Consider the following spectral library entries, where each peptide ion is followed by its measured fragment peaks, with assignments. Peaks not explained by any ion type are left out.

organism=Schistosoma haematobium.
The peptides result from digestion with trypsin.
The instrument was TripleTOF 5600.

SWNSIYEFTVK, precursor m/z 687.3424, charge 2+
120.079 184 immonium F
136.075 337 immonium Y
147.112 141 y1
159.092 176 immonium W
246.124 945 a2
274.118 866 b2
293.113 288 int(YE)
347.233 261 y3
475.195 165 b4
494.297 289 y4
541.228 178 int(YEFT)
623.342 270 y5
786.411 999 y6
899.492 297 y7
986.518 512 y8
1083.538 152 y9-NH3
1100.573 931 y9
Chance of being right: 99%

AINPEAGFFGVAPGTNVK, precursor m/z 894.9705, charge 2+
157.134 114 a2
185.128 141 b2
199.107 75 int(PE-CO)
212.103 74 int(NP)
227.104 194 int(PE)
256.132 69 int(PGT)
298.140 165 int(PEA)
299.173 141 b3
341.146 71 int(NPE)
352.166 54 int(GFF)
355.163 59 int(PEAG)
360.224 58 y3
370.172 105 int(PGTN)
461.277 51 y4
469.242 130 int(PGTNV)
502.230 66 int(PEAGF)
518.289 49 y5
596.311 57 b6
597.340 84 y6-H2O
598.320 76 y6-NH3
615.348 999 y6
668.372 55 y7-H2O
686.384 452 y7
785.453 68 y8
842.477 257 y9
989.544 274 y10
1136.619 68 y11
1193.637 279 y12
1264.678 203 y13
1490.772 179 y15
Chance of being right: 99%